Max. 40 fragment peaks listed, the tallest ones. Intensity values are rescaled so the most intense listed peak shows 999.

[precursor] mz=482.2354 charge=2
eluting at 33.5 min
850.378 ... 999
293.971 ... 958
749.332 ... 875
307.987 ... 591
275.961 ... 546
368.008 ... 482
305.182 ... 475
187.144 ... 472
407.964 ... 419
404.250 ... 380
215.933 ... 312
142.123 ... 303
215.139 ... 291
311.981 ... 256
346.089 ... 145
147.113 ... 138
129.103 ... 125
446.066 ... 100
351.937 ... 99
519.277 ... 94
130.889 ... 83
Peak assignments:
| m/z | ion |
|---|---|
| 147.11 | y1 +K |
| 305.18 | y3 +SA |
| 404.25 | y4 +V |
| 519.28 | y5 +D |
| 749.33 | y7 +DD |
| 850.38 | y8 +T |
| 215.14 | b2 +IT |
| 129.10 | y1-H2O |
| 187.14 | a2 |
| 346.09 | DDD internal |
Assignment: ITDDDVSAK
Reliability: near certain
Modifications: none
Elemental formula: C39H66N10O18
Error: +0.6 ppm
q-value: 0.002
Species: Stylophora pistillata
Precursor neutral mass: 962.456 Da

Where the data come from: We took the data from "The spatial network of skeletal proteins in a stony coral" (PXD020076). The sample under study is from Stylophora pistillata. The sample: material: skeleton (cleaned skeletal powder); treatment: BS3 cross-linking; extract: EDTA-soluble skeletal organic matrix. Peptides were produced with trypsin as the protease. Instrument used: Q Exactive HF.